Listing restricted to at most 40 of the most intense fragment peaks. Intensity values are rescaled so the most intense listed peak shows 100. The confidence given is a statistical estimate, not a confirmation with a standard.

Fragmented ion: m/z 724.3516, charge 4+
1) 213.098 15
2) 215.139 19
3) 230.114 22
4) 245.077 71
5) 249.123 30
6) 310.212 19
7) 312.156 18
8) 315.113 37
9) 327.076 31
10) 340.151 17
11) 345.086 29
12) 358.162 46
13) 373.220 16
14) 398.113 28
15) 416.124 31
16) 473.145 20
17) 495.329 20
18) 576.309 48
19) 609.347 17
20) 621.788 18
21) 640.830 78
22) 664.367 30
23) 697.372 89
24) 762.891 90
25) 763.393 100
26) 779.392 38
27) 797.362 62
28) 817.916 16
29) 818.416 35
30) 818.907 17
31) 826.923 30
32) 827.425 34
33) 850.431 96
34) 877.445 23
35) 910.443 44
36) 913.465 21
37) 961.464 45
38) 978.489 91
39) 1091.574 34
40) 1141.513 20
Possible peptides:
  C[Carbamidomethyl]N[Ammonia-loss]SAGKPVIC[Carbamidomethyl]ATQMLESMVAHPRPTR: 40%
Precursor neutral mass: 2893.377 Da
Marked peaks:
373.220 y3
576.309 y10++
640.830 y11++
697.372 y12++
762.891 y13++
826.923 y14++
877.445 y15++
345.086 b3
416.124 b4
473.145 b5
797.362 b8
910.443 b9
1141.513 b11
621.788 b12++
609.347 y5-NH3
817.916 y14-H2O++
818.416 y14-NH3++
327.076 b3-H2O
398.113 b4-H2O
230.114 internal TQ
310.212 internal PVI
763.393 y13++ iso1
827.425 y14++ iso1

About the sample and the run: The sample comes from Dicentrarchus labrax. Proteolytic enzyme: trypsin. Instrument used: Q Exactive.